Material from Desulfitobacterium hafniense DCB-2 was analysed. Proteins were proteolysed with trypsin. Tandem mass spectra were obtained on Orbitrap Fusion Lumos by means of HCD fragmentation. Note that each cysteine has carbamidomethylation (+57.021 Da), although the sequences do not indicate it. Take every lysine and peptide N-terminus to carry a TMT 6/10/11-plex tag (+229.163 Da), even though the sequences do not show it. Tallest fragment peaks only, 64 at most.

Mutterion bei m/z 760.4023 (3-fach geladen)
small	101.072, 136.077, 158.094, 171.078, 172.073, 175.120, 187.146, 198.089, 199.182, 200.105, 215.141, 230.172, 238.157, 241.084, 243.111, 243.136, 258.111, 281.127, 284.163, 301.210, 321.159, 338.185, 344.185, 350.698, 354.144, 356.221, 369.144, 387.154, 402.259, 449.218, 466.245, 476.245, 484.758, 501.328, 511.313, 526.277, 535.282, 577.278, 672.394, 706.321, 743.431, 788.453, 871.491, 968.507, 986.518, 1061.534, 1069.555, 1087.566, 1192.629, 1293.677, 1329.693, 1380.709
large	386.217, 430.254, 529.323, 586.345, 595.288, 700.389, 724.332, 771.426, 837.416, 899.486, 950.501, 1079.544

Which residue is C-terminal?
R (arginine).

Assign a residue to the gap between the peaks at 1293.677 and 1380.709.
With a residue mass of 87.032, serine (S) matches the gap of 87.032.

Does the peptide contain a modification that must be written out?
The answer is no.

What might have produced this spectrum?
#1 AEVGNAQSTLELLEEQYR (99%)

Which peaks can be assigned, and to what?
175.12 is y1; 338.19 is y2; 466.25 is y3; 595.29 is y4; 724.33 is y5; 837.42 is y6; 950.50 is y7; 1079.54 is y8; 1192.63 is y9; 1293.68 is y10; 1380.71 is y11; 301.21 is b1; 430.25 is b2; 529.32 is b3; 586.35 is b4; 700.39 is b5; 771.43 is b6; 899.49 is b7; 986.52 is b8; 1087.57 is b9; 1329.69 is b11; 158.09 is y1-NH3; 321.16 is y2-NH3; 449.22 is y3-NH3; 577.28 is y4-H2O; 706.32 is y5-H2O; 1061.53 is y8-H2O; 511.31 is b3-H2O; 968.51 is b8-H2O; 1069.56 is b9-H2O; 402.26 is a2; 501.33 is a3; 672.39 is a5; 743.43 is a6; 871.49 is a7; 172.07 is internal GN; 187.15 is internal TL-CO; 200.11 is internal AQ; 215.14 is internal TL; 243.11 is internal GNA; 243.14 is internal LE; 258.11 is internal EQ; 344.19 is internal TLE; 356.22 is internal LEL; 369.14 is internal EEQ-H2O; 387.15 is internal EEQ; 101.07 is immonium Q; 136.08 is immonium Y; 230.17 is intact tag

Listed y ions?
y1, y2, y3, y4, y5, y6, y7, y8, y9, y10 and y11.

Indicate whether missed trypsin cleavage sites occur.
None present.

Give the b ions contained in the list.
b1, b2, b3, b4, b5, b6, b7, b8, b9 and b11.

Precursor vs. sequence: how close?
The calculated value is m/z 760.3954, and the resulting error is +9.1 ppm.